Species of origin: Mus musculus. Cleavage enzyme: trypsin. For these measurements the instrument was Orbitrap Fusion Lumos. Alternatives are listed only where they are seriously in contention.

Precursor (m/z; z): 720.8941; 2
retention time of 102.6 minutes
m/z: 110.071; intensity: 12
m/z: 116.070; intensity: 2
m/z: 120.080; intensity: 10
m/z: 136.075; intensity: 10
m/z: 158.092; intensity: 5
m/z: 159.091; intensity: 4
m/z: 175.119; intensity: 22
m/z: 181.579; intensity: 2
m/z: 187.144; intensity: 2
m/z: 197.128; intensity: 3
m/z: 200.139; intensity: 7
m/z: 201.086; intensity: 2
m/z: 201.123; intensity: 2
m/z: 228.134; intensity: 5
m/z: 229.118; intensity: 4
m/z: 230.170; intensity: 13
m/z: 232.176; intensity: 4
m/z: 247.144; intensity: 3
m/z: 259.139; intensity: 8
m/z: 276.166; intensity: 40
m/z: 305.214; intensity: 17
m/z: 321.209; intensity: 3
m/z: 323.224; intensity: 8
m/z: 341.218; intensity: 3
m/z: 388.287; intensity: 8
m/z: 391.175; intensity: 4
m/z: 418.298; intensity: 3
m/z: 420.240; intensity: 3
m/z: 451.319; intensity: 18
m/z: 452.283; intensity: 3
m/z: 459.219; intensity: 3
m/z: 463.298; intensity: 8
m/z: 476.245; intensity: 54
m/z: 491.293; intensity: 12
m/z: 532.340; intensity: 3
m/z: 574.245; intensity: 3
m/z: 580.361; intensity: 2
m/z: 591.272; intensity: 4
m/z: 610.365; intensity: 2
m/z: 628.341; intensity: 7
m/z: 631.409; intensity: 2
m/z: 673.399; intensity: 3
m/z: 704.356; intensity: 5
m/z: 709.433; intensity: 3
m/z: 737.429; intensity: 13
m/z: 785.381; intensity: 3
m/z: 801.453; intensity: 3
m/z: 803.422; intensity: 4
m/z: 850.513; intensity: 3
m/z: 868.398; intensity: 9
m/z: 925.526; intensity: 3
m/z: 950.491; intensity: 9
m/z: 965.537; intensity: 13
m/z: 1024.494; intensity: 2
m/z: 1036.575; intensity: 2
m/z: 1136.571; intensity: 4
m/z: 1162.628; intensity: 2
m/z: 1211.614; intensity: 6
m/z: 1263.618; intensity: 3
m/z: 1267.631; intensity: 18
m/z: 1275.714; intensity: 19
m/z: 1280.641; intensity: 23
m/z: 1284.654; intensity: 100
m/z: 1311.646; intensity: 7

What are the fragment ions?
m/z 120.080: F immonium
m/z 158.092: y1-NH3
m/z 159.091: W immonium
m/z 175.119: y1
m/z 259.139: y2-NH3
m/z 276.166: y2
m/z 305.214: tag ion
m/z 459.219: y4-NH3
m/z 463.298: a1
m/z 476.245: y4
m/z 491.293: b1
m/z 574.245: y5-NH3
m/z 591.272: y5
m/z 610.365: a2
m/z 704.356: y6
m/z 709.433: a3
m/z 737.429: b3
m/z 803.422: y7
m/z 850.513: b4
m/z 950.491: y8
m/z 965.537: b5
m/z 1036.575: b6

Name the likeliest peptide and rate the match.
(+304.21)-WFVLDAETR - firm, 99%

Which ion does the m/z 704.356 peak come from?
That peak, m/z 704.356, is y6: the last 6 residues (LDAETR), charge 1+.

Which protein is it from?
Echinoderm microtubule-associated protein-like 4 (Eml4, Q3UMY5), residues 668 to 676.

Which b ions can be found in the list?
b1, b3, b4, b5 and b6.

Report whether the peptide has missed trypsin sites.
The peptide contains none.